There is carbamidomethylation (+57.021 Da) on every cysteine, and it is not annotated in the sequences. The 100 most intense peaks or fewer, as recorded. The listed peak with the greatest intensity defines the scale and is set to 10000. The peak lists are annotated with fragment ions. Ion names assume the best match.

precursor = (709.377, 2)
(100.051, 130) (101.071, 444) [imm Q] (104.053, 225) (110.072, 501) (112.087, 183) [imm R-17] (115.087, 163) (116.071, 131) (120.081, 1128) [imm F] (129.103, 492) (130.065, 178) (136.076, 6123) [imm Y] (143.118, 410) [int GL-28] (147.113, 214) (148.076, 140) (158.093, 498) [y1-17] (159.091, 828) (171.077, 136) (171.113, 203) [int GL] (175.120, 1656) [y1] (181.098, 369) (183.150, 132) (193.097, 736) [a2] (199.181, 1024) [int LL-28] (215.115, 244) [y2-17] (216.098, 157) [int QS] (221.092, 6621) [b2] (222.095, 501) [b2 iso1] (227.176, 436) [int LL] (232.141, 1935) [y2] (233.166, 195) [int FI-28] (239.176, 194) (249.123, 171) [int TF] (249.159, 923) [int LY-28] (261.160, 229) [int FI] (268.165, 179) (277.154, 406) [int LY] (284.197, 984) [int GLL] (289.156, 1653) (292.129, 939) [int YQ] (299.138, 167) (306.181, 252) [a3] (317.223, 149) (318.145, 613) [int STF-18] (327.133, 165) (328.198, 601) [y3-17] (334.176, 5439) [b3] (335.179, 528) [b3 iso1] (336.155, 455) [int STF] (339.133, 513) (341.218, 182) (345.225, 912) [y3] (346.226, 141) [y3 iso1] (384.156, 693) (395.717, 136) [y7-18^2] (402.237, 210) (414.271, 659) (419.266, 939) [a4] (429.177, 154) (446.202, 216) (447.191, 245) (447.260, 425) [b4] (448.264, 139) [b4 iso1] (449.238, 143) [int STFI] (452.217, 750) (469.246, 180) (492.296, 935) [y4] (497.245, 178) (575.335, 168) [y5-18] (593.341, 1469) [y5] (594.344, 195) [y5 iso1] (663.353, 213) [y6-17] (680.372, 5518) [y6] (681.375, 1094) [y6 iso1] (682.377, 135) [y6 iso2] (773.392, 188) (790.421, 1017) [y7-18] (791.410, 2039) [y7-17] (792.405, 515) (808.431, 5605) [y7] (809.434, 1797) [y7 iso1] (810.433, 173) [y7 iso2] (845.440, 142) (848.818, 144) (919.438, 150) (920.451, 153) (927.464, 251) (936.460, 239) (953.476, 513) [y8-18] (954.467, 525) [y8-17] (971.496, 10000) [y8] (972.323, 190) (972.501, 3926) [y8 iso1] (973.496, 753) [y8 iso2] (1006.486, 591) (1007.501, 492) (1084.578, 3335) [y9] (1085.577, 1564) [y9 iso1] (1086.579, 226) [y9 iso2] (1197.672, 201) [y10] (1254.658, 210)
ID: YGLLYQSTFIGR, 99%
Modifications: none; Share of listed intensity explained: 85%; Source protein: Nucleolar protein 56 (NCU06943, Q7S0H3); Protein positions: 358-369

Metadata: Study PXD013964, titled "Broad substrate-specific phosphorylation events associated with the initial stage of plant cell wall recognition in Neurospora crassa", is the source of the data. Taxon: Neurospora crassa. Conditions of this sample: strain: FGSC 2489; genotype: wild type; medium: Vogel's salts, pre-grown on 2% sucrose; treatment: D-galacturonic acid + L-rhamnose; dose: 1 mM each; time: 2 minute. Protein cleavage by trypsin. Source instrument: Q Exactive.